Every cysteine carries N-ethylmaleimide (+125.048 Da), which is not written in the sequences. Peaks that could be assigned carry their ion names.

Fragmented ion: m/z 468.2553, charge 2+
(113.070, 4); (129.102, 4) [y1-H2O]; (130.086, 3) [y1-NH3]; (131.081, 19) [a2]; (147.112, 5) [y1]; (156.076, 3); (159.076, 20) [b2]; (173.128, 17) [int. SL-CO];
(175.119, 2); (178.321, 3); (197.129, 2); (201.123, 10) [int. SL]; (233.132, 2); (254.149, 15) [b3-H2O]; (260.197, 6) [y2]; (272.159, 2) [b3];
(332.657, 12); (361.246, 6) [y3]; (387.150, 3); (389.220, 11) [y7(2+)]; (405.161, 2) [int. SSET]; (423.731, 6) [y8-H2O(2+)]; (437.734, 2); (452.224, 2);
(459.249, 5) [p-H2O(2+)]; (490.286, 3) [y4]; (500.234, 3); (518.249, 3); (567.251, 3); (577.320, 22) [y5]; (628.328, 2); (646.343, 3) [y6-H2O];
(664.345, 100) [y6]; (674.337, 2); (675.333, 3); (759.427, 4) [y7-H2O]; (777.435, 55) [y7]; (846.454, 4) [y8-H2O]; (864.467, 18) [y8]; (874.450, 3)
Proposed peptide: ASLSSETLK, probability 0.99
Mods: none; Molecular formula: C39H70N10O16; Intensity explained: 86%; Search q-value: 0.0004; Stretches of unproven order: none

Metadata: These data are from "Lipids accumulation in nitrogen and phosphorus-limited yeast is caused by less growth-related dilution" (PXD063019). Organisms in this study: Yarrowia lipolytica and Rhodotorula toruloides. Experimental condition: strain: IFO0880; material: cells; method: label-free data-dependent acquisition, Orbitrap Fusion Lumos. Digestion enzyme: trypsin. Precursors were fragmented using HCD.